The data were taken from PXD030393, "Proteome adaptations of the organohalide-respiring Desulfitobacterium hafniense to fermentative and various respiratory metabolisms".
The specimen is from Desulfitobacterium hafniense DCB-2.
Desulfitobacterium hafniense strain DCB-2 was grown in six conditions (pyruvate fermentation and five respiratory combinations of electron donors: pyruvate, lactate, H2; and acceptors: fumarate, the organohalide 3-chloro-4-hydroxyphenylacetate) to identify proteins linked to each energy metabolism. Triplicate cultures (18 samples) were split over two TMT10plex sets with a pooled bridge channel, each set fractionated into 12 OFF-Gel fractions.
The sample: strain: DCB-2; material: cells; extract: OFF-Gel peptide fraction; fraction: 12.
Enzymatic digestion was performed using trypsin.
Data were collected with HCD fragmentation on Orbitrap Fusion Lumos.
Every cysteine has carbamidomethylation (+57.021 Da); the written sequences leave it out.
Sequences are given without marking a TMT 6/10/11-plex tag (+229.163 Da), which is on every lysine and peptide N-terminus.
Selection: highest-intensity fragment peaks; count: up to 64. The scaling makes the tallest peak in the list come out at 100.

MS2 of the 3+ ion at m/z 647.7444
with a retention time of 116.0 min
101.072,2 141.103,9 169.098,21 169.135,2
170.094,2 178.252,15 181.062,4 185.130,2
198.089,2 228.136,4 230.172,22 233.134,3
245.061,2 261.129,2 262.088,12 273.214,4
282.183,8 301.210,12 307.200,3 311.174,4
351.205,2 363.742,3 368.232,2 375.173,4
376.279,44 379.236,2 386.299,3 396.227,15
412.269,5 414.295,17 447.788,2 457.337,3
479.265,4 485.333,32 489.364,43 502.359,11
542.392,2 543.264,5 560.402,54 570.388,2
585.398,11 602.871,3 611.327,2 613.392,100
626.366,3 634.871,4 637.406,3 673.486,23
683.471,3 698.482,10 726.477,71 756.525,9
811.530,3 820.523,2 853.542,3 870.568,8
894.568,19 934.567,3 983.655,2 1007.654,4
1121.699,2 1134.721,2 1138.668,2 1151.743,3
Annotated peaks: 376.279 [y1 +K], 489.364 [y2 +L], 560.402 [y3 +A], 673.486 [y4 +L], 820.523 [y5 +M(+15.99)], 934.567 [y6 +N], 301.210 [b1 +A], 414.295 [b2 +L], 485.333 [b3 +A], 613.392 [b4 +Q], 726.477 [b5 +I], 894.568 [b7 +PA], 1007.654 [b8 +L], 1121.699 [b9 +N], 542.392 [y3-H2O], 756.525 [y5-CH4SO], 870.568 [y6-CH4SO], 983.655 [y7-CH4SO], 1151.743 [y9-CH4SO], 273.214 [a1], 386.299 [a2], 457.337 [a3], 585.398 [a4], 698.482 [a5], 141.103 [PA-CO internal], 169.098 [PA internal], 185.130 [LA internal], 228.136 [LN internal], 233.134 [M(+15.99)L-CO internal], 261.129 [M(+15.99)L internal], 262.088 [NM(+15.99) internal], 282.183 [IPA internal], 375.173 [LNM(+15.99) internal], 396.227 [PALN internal], 543.264 [PALNM(+15.99) internal], 101.072 [Imm-Q], 230.172 [intact tag]
Candidate: ALAQIPALNM(+15.99)LALK - 0.99
Formula: C83[13C]8H159N19[15N]2O22S
Precursor mass error: +11.1 ppm
Share of listed intensity explained: 86%
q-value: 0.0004
Protein: L-seryl-tRNA(Sec) selenium transferase (selA, B8FUK2)
Protein positions: 358-371
Measured neutral mass: 1940.211 Da
Order not shown by the fragments: P6-A7